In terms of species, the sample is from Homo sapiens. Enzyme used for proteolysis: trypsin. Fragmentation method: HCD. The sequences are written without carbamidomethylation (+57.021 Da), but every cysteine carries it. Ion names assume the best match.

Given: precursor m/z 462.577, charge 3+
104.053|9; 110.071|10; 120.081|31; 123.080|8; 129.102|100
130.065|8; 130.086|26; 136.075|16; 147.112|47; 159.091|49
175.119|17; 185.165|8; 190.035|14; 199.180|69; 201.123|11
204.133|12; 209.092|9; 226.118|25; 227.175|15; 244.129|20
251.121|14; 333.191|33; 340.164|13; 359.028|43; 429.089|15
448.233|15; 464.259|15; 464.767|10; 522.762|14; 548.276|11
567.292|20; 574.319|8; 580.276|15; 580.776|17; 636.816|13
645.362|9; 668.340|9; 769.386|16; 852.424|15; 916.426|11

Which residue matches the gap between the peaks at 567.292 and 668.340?
The gap equals 101.048 and corresponds to threonine (T), which has a residue mass of 101.048.

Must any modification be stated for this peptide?
Yes, it has oxidation on M5.

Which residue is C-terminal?
That is lysine (K).

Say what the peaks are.
147.11 → y1+ +K
333.19 → y2+ +W
567.29 → y4+ +SF
668.34 → y5+ +T
769.39 → y6+ +T
916.43 → y7+ +M[Oxidation]
522.76 → y8++ +K
580.28 → y9++ +D
636.82 → y10++ +L
227.18 → b2+ +LL
129.10 → y1-H2O+
130.09 → y1-NH3+
852.42 → y7-CH4SO+
548.28 → y9-CH4SO++
199.18 → a2+
244.13 → int. DK
104.05 → imm(M)
120.08 → imm(F)
159.09 → imm(W)
580.78 → y9++ 13C

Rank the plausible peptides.
LLDKM[Oxidation]TTSFWK
Match confidence: 99%
Other candidates: none found

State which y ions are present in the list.
y1, y2, y4, y5, y6, y7, y8, y9 and y10.

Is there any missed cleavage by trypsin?
Yes, 1: after K4.